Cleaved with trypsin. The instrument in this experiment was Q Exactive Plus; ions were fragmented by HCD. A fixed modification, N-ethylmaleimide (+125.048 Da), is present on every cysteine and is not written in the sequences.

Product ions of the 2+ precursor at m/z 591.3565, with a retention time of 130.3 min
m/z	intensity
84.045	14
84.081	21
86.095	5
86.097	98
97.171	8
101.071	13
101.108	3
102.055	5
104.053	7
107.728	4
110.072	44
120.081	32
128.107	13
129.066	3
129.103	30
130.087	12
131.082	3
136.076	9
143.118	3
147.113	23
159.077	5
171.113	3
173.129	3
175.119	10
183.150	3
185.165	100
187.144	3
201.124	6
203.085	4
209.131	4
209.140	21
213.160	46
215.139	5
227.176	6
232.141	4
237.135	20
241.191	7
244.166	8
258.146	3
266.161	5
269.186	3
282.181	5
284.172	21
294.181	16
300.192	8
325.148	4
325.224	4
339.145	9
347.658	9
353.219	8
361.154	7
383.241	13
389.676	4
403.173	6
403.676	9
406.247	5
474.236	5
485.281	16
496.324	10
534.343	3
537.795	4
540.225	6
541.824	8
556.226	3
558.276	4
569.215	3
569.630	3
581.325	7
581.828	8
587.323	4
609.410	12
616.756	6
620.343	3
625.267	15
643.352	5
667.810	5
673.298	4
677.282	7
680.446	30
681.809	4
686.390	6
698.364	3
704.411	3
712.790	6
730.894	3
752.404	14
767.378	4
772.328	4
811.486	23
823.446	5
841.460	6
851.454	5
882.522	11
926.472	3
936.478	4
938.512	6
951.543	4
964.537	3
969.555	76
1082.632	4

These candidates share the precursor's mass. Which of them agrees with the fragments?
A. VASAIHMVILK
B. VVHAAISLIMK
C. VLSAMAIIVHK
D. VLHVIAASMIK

Which one? C, VLSAMAIIVHK.

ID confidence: 99%
Explained peaks:
185.165,a2
86.097,imm. L/I
969.555,y9
213.160,b2
110.072,imm. H
129.103,y1-H2O
680.446,y6
147.113,y1
811.486,y7
209.140,internal-VH-CO
84.081,imm. K-NH3
284.172,y2
237.135,internal-VH
485.281,y9++
383.241,y3
130.087,y1-NH3
609.410,y5
882.522,y8
496.324,y4
300.192,b3
353.219,b4-H2O
541.824,y10++
104.053,imm. M
361.154,internal-SAMA
201.124,internal-LS
686.390,b7
227.176,internal-II
282.181,b3-H2O
266.161,y2-H2O
406.247,y7++
159.077,internal-SA
1082.632,y10
203.085,internal-AM
951.543,y9-H2O
101.108,imm. K
131.082,internal-SA-CO
173.129,internal-LS-CO